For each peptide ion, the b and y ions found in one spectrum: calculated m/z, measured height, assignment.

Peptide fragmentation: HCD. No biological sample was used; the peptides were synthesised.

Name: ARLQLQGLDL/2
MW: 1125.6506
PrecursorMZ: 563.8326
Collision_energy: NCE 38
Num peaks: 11
132.1019 38 y(1)
228.1455 9 b(2)
247.1288 51 y(2)
341.2296 6 b(3)
384.2298 6 b(7)(2+)
469.2881 43 b(4)
582.3722 32 b(5)
710.4308 45 b(6)
767.4523 100 b(7)
880.5363 25 b(8)
995.5632 52 b(9)

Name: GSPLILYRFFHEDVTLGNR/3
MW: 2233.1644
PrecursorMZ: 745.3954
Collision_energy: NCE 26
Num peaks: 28
145.0608 3 b(2)
175.1190 3 y(1)
242.1135 7 b(3)
346.1833 7 y(3)
355.1976 20 b(4)
450.7687 2 b(8)(2+)
459.2674 7 y(4)
468.2816 20 b(5)
520.7596 25 y(9)(2+)
560.3151 20 y(5)
581.3657 8 b(6)
594.2938 2 y(10)(2+)
659.3835 20 y(6)
666.3666 30 b(11)(2+)
730.8879 18 b(12)(2+)
744.4291 3 b(7)
774.4105 22 y(7)
788.4014 13 b(13)(2+)
827.4102 44 y(13)(2+)
837.9355 13 b(14)(2+)
883.9523 100 y(14)(2+)
888.4594 3 b(15)(2+)
903.4531 26 y(8)
940.4943 67 y(15)(2+)
997.0363 16 y(16)(2+)
1040.5120 13 y(9)
1045.5627 22 y(17)(2+)
1194.6670 11 b(10)

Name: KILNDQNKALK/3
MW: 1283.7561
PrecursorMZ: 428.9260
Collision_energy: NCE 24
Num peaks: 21
147.1128 30 y(1)
242.1863 4 b(2)
260.1969 4 y(2)
287.1896 2 y(5)(2+)
331.2340 8 y(3)
351.2189 10 y(6)(2+)
355.2704 4 b(3)
408.7323 6 y(7)(2+)
459.3289 4 y(4)
465.7538 14 y(8)(2+)
513.2905 18 b(9)(2+)
522.2958 96 y(9)(2+)
569.8326 22 b(10)(2+)
573.3719 11 y(5)
578.8379 100 y(10)(2+)
584.3402 16 b(5)
701.4304 3 y(6)
712.3988 3 b(6)
816.4574 6 y(7)
826.4418 5 b(7)
930.5003 9 y(8)

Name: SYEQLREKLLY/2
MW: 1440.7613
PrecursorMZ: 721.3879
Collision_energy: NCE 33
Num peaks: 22
182.0812 27 y(1)
251.1026 55 b(2)
295.1652 37 y(2)
380.1452 16 b(3)
411.2476 4 y(6)(2+)
508.2038 9 b(4)
517.7669 10 b(8)(2+)
531.8190 4 y(8)(2+)
574.3090 100 b(9)(2+)
596.3402 10 y(9)(2+)
621.2878 5 b(5)
630.8510 50 b(10)(2+)
677.8719 2 y(10)(2+)
777.3890 14 b(6)
821.4880 16 y(6)
906.4316 18 b(7)
934.5720 17 y(7)
1034.5265 75 b(8)
1062.6306 23 y(8)
1147.6106 47 b(9)
1191.6732 30 y(9)
1260.6947 4 b(10)

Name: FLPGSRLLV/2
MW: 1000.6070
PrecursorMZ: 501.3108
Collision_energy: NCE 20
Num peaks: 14
118.0863 1 y(1)
231.1703 1 y(2)
261.1598 13 b(2)
358.2125 1 b(3)
371.2345 100 y(7)(2+)
415.2340 1 b(4)
427.7766 1 y(8)(2+)
442.7713 1 b(8)(2+)
500.3555 1 y(4)
587.3875 1 y(5)
644.4090 1 y(6)
741.4617 29 y(7)
771.4512 1 b(7)
884.5353 1 b(8)

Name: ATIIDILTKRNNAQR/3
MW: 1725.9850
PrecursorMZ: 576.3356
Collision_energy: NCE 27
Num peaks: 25
173.0921 19 b(2)
175.1190 2 y(1)
286.1761 7 b(3)
303.1775 1 y(2)
374.2146 1 y(3)
379.7044 2 y(6)(2+)
399.2602 3 b(4)
443.7519 2 y(7)(2+)
488.2576 1 y(4)
494.2758 9 y(8)(2+)
514.2871 3 b(5)
550.8178 17 y(9)(2+)
563.3531 1 b(10)(2+)
602.3005 1 y(5)
607.3598 27 y(10)(2+)
620.3746 1 b(11)(2+)
627.3712 1 b(6)
664.8733 85 y(11)(2+)
677.3961 1 b(12)(2+)
712.9146 4 b(13)(2+)
721.4153 100 y(12)(2+)
740.4553 1 b(7)
758.4016 1 y(6)
777.9573 51 y(13)(2+)
828.4812 5 y(14)(2+)

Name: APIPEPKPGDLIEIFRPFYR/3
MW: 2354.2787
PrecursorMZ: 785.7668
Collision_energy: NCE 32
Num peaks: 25
169.0972 48 b(2)
175.1190 7 y(1)
282.1812 11 b(3)
379.2340 2 b(4)
499.7822 5 y(7)(2+)
508.2766 4 b(5)
564.3035 1 y(8)(2+)
582.3035 4 y(4)
620.8455 1 y(9)(2+)
677.3875 12 y(10)(2+)
734.9010 1 y(11)(2+)
738.4045 1 y(5)
763.4117 2 y(12)(2+)
811.9381 83 y(13)(2+)
875.9856 5 y(14)(2+)
887.4985 1 b(9)
924.5120 92 y(15)(2+)
989.0333 7 y(16)(2+)
998.5571 2 y(7)
1002.5255 2 b(10)
1037.5597 100 y(17)(2+)
1094.1017 12 y(18)(2+)
1127.5996 1 y(8)
1353.7678 4 y(10)
1622.8689 2 y(13)

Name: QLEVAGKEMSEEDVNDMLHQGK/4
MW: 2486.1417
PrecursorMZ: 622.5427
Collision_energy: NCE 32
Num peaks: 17
147.1128 100 y(1)
204.1343 24 y(2)
242.1499 33 b(2)
332.1928 35 y(3)
371.1925 19 b(3)
469.2518 79 y(4)
471.7267 39 y(8)(2+)
521.2609 26 y(9)(2+)
578.7744 21 y(10)(2+)
582.3358 59 y(5)
673.3033 18 y(18)(3+)
713.3763 53 y(6)
751.3330 43 y(13)(2+)
816.8533 42 y(14)(2+)
828.4033 73 y(7)
855.4570 22 b(8)
942.4462 93 y(8)

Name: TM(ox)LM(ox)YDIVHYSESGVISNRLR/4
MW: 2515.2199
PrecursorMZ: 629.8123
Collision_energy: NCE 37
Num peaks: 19
175.1190 30 y(1)
249.0903 21 b(2)
288.2030 5 y(2)
362.1744 7 b(3)
501.2962 10 y(9)(2+)
506.5988 20 y(13)(3+)
565.8174 10 y(10)(2+)
577.3163 6 y(15)(3+)
609.3335 48 y(11)(2+)
615.6586 6 y(16)(3+)
670.0131 6 y(17)(3+)
690.8651 100 y(12)(2+)
719.0249 5 y(18)(3+)
758.4631 6 y(6)
759.3946 84 y(13)(2+)
808.9288 39 y(14)(2+)
865.4708 24 y(15)(2+)
922.9843 30 y(16)(2+)
1004.5160 32 y(17)(2+)

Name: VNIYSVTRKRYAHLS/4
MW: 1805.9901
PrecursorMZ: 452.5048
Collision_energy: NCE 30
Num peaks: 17
106.0499 13 y(1)
110.0706 4 imm. H
214.1186 26 b(2)
219.1339 15 y(2)
292.1680 3 y(7)(3+)
410.9070 1 y(10)(3+)
439.9177 10 y(11)(3+)
494.2722 33 y(12)(3+)
530.2950 4 b(13)(3+)
531.9669 30 y(13)(3+)
566.3227 4 y(9)(2+)
569.9811 22 y(14)(3+)
615.8569 6 y(10)(2+)
659.3729 46 y(11)(2+)
740.9046 100 y(12)(2+)
746.3944 12 y(6)
797.4467 4 y(13)(2+)

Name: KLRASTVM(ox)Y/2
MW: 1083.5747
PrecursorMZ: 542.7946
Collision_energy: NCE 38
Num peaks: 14
182.0812 34 y(1)
242.1863 2 b(2)
329.1166 42 y(2)
329.2057 12 b(6)(2+)
378.7400 34 b(7)(2+)
398.2874 6 b(3)
452.2577 6 b(8)(2+)
469.3245 4 b(4)
556.3566 8 b(5)
657.4042 36 b(6)
756.4727 100 b(7)
843.4029 3 y(7)
903.5081 17 b(8)
956.4870 4 y(8)

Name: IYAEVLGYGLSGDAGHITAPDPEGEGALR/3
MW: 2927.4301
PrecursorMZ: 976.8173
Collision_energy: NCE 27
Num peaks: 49
175.1190 4 y(1)
277.1547 26 b(2)
288.2030 1 y(2)
348.1918 15 b(3)
414.7141 2 y(8)(2+)
416.2616 5 y(4)
477.2344 23 b(4)
520.7540 3 y(10)(2+)
545.3042 2 y(5)
556.2725 1 y(11)(2+)
576.3028 32 b(5)
602.3256 6 y(6)
689.3868 11 b(6)
731.3682 1 y(7)
731.8679 2 y(14)(2+)
746.4083 6 b(7)
760.3786 2 y(15)(2+)
795.8972 5 y(16)(2+)
802.3912 1 b(16)(2+)
828.4210 63 y(8)
853.4106 2 y(17)(2+)
858.9332 1 b(17)(2+)
881.9214 9 y(18)(2+)
909.4570 6 b(18)(2+)
909.4716 6 b(8)
925.4374 16 y(19)(2+)
943.4479 2 y(9)
944.9756 1 b(19)(2+)
966.4931 2 b(9)
981.9794 9 y(20)(2+)
993.5020 1 b(20)(2+)
1010.4902 48 y(21)(2+)
1040.5007 30 y(10)
1079.5771 1 b(10)
1092.0219 27 y(22)(2+)
1111.5378 15 y(11)
1120.5326 100 y(23)(2+)
1177.0746 62 y(24)(2+)
1192.5739 4 b(24)(2+)
1212.5854 21 y(12)
1226.6088 20 y(25)(2+)
1291.1301 12 y(26)(2+)
1325.6696 9 y(13)
1326.6487 24 y(27)(2+)
1462.7285 2 y(14)
1519.7500 2 y(15)
1590.7871 3 y(16)
1762.8354 1 y(18)
1849.8676 1 y(19)